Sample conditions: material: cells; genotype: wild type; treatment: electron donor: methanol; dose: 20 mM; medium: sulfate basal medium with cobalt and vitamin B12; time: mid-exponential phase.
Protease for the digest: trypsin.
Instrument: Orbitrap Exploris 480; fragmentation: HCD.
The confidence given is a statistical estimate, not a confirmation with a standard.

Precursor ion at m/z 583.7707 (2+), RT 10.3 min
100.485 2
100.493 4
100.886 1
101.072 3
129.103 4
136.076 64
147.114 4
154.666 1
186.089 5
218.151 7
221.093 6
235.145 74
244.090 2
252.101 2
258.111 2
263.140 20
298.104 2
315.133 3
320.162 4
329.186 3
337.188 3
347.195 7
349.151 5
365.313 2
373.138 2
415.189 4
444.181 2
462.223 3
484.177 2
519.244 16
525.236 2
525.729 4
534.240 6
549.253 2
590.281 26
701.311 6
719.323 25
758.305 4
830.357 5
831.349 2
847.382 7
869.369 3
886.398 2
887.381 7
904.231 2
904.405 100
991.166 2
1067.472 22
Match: VYGQEAGDEAK
Certainty: near certain, 99%
Modified residues: none
Calculated monoisotopic mass: 1165.5251 Da
Share of listed intensity explained: 92%
Bond coverage: 10 of 10
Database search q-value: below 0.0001
Neutral mass: 1165.527 Da
Assigned peaks:
ion	m/z
immonium Q	101.072
y1-H2O	129.103
immonium Y	136.076
y1	147.114
internal-GQ	186.089
y2	218.151
internal-YG	221.093
a2	235.145
internal-QE	258.111
b2	263.140
internal-GQE	315.133
b3	320.162
y3-H2O	329.186
y3	347.195
internal-YGQ	349.151
internal-EAGD	373.138
y8-H2O++	415.189
y4	462.223
y5	519.244
y10-H2O++	525.236
y10-NH3++	525.729
y10++	534.240
y6	590.281
y7-H2O	701.311
y7	719.323
y8-NH3	830.357
y8	847.382
y9-H2O	886.398
y9-NH3	887.381
y9	904.405
y10	1067.472